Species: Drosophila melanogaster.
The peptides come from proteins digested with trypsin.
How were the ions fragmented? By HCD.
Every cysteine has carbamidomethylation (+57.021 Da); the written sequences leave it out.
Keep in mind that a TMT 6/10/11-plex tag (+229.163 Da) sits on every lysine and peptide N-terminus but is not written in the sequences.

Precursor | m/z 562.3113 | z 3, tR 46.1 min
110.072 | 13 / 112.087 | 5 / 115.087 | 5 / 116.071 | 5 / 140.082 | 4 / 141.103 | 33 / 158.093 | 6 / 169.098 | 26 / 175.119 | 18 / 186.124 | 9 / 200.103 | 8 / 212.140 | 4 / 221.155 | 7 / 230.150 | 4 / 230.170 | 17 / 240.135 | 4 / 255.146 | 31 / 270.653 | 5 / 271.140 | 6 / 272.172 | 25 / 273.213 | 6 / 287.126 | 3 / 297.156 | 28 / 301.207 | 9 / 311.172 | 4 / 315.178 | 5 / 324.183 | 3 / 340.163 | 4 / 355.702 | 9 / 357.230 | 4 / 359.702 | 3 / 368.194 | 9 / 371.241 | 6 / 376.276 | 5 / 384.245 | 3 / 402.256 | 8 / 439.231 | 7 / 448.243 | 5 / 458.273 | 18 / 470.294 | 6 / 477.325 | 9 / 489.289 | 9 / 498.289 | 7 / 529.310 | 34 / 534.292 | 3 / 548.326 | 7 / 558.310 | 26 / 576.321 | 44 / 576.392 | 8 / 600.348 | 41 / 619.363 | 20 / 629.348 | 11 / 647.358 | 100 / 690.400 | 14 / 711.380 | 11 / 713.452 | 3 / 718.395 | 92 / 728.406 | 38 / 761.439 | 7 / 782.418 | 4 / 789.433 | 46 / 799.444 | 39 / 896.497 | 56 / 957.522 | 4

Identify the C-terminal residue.
R (arginine).

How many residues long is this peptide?
16 residues.

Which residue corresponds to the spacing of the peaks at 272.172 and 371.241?
The spacing comes out at 99.069. That corresponds to valine (V), residue mass 99.068.

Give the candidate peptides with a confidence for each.
ATSSAAAPAQAASVPR (confident, 99%)

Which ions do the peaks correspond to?
mz,ion
647.358,b5
718.395,b6
896.497,y9
789.433,b7
576.321,b4
600.348,y6
799.444,y8
728.406,y7
529.310,y5
141.103,internal AP-CO
255.146,y2-NH3
297.156,internal PAQ
169.098,internal AP
558.310,b4-H2O
272.172,y2
619.363,a5
458.273,y4
175.119,y1
230.170,whole tag
690.400,a6
629.348,b5-H2O
711.380,y7-NH3
186.124,y3(2+)
489.289,b3
301.207,b1
355.702,y7-H2O(2+)
368.194,internal APAQ
402.256,b2
200.103,internal AQ
439.231,internal PAQAA
761.439,a7
548.326,a4
273.213,a1
158.093,y1-NH3
271.140,internal AQA
371.241,y3
112.087,immonium R-NH3
311.172,internal AAAP
240.135,internal AAP
782.418,y8-NH3
957.522,b9
384.245,b2-H2O